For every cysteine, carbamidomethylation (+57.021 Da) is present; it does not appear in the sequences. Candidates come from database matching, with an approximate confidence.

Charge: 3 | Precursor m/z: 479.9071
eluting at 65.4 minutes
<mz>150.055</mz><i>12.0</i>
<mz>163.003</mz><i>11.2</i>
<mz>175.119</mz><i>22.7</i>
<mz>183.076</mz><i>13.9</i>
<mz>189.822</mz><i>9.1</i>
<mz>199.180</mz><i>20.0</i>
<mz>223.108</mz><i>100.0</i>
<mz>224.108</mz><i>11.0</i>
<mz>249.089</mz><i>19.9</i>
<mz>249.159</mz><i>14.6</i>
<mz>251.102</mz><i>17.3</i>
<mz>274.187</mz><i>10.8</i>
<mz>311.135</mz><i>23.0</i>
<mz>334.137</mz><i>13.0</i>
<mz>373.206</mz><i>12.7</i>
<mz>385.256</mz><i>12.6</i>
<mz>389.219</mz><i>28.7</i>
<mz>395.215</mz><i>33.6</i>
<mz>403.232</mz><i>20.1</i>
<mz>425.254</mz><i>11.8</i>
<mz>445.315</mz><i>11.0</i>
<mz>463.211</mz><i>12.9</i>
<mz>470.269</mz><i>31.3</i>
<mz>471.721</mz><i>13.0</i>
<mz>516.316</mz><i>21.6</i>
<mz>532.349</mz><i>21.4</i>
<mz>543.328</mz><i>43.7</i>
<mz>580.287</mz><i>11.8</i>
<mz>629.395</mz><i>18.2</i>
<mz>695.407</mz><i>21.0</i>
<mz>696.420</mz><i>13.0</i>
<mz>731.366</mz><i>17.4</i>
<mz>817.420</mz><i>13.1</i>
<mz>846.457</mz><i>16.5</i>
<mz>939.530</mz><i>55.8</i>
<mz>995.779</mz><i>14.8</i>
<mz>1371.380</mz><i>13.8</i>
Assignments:
m/z 445.315: y4
m/z 532.349: y5 +S
m/z 695.407: y6 +Y
m/z 939.530: y8 +PF
m/z 470.269: y8++
m/z 251.102: b2 +SY
m/z 334.137: b3-H2O
m/z 223.108: a2
Call: SYTM[+15.9949]PFYSGIKK
Reliability: 90%
Other contenders: none found
Elemental formula: C67H100N14O19S
Matched intensity: 35%
Cleavages seen: 5 of 11
From protein: Ferredoxin oxidoreductase gamma subunit (forG1, O67256)
Organism: Aquifex aeolicus

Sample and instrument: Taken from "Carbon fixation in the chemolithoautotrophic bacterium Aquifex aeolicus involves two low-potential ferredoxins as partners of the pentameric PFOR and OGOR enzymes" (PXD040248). The biological material was derived from Aquifex aeolicus. Cells lysed, total soluble and membrane proteins solubilised in 5% SDS, trypsin digested on S-Trap micro columns; nano-LC C18 (EASY-spray) on Q Exactive Plus, top-10 data-dependent acquisition, Proteome Discoverer/Sequest search. Conditions of this sample: strain: VF5; material: cells; medium: SME mineral medium with H2/CO2 and thiosulfate; time: late exponential phase; extract: soluble fraction. The digest was prepared with trypsin. Fragmented by HCD.